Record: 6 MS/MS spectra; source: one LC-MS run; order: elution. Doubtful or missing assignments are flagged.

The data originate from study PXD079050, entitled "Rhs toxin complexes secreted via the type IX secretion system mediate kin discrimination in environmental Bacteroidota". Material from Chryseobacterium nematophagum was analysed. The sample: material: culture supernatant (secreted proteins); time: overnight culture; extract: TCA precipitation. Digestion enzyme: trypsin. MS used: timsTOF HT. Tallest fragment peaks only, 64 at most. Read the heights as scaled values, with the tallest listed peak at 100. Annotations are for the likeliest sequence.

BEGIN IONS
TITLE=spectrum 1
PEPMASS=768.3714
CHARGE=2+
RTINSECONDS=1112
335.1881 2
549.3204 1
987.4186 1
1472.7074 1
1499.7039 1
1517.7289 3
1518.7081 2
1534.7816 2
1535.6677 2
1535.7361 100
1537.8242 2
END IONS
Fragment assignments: nothing assigned
Putative peptide: unknown
Neutral mass: 1534.728 Da

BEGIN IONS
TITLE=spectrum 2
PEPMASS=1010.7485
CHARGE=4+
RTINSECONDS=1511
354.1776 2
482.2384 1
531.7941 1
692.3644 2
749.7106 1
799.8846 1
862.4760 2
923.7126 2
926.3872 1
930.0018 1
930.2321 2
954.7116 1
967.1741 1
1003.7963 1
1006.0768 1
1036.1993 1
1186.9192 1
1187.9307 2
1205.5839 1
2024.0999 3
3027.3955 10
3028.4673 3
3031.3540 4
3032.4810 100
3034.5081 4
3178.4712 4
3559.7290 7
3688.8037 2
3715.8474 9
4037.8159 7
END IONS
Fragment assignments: nothing assigned
Putative peptide: no peptide assigned
Neutral mass: 4038.965 Da

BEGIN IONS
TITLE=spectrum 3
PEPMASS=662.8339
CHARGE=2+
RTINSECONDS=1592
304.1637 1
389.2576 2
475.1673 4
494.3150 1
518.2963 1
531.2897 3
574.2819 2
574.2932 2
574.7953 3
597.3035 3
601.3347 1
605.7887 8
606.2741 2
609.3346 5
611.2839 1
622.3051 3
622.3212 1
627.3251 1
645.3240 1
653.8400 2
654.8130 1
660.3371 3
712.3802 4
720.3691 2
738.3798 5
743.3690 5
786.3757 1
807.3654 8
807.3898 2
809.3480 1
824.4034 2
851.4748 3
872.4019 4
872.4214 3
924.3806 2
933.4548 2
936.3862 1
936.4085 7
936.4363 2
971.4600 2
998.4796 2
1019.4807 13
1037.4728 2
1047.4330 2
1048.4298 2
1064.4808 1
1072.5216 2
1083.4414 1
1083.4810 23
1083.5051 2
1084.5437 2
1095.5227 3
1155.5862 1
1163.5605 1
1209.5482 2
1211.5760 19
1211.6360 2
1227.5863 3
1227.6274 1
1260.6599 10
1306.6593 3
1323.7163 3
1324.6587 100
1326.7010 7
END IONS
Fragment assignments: nothing assigned
Putative peptide: unassigned
Neutral mass: 1323.653 Da

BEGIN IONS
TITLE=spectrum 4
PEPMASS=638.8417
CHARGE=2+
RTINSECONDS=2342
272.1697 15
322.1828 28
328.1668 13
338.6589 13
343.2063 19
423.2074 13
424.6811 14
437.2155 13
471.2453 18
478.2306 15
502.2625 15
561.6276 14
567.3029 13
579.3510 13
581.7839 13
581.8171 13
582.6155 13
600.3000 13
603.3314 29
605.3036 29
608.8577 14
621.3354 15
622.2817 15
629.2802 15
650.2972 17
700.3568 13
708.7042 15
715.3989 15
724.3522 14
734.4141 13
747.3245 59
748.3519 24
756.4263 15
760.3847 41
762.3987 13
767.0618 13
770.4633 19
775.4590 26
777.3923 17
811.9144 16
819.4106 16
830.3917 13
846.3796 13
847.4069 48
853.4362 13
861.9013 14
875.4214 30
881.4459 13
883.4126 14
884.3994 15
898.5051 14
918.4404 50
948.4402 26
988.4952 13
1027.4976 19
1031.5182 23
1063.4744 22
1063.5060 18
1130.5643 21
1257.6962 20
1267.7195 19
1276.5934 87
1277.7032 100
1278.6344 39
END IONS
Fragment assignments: nothing assigned
Putative peptide: unknown
Neutral mass: 1275.669 Da

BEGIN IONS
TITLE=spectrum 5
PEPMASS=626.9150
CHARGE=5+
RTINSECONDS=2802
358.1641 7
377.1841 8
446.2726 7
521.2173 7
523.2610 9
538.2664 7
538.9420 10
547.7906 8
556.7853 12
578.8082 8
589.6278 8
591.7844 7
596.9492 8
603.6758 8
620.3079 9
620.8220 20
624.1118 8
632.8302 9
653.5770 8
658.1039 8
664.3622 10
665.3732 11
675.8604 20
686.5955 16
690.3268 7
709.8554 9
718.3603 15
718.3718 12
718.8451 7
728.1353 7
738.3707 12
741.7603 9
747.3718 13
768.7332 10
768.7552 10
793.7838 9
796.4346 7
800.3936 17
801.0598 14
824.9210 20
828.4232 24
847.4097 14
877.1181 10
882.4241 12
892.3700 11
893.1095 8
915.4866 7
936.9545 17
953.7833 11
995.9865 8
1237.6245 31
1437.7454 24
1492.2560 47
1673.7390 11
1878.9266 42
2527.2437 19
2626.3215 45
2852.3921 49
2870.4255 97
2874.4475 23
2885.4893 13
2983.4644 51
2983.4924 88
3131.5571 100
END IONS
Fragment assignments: nothing assigned
Putative peptide: no confident match
Neutral mass: 3129.539 Da

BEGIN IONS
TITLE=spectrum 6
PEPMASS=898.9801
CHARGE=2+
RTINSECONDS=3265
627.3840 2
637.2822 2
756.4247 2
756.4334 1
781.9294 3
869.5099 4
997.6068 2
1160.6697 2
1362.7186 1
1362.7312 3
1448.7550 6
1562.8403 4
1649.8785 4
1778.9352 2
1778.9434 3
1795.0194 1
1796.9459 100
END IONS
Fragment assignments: nothing assigned
Putative peptide: none found
Neutral mass: 1795.946 Da